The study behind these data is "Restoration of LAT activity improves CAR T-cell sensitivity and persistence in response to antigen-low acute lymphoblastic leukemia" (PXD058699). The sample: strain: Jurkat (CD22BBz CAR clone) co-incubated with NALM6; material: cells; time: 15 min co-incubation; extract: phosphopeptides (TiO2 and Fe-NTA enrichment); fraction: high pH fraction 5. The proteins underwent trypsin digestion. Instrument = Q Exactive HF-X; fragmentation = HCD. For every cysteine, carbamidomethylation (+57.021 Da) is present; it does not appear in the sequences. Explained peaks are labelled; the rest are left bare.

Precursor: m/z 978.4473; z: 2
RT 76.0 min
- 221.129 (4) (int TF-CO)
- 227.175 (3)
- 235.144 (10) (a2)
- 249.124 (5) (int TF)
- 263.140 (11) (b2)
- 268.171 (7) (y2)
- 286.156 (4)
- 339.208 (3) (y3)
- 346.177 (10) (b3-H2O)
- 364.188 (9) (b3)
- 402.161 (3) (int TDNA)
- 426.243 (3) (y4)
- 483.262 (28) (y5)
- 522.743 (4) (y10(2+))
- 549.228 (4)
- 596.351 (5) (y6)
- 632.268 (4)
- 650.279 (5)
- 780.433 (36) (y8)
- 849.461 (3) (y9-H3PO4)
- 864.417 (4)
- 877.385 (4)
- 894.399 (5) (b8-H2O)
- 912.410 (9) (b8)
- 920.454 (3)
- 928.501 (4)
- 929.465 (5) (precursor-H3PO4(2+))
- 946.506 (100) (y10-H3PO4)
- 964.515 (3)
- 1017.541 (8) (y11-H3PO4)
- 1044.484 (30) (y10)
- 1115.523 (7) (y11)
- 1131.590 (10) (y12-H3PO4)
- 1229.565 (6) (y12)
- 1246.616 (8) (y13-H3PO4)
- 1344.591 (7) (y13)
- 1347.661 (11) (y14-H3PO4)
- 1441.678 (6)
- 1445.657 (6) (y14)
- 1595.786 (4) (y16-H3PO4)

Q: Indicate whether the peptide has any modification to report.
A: Yes (phosphorylation on S10 and a heavy SILAC label on R18).

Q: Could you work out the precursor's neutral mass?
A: Taking the proton mass 1.00728 off the m/z and then multiplying by 2 gives 1954.880 Da.

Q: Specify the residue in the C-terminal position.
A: Arginine, i.e. R.

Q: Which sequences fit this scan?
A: VYTFTDNAPS[Phospho]PSIGSASR[Label:13C(6)]
Confidence: near certain
Alternative assignments: none in contention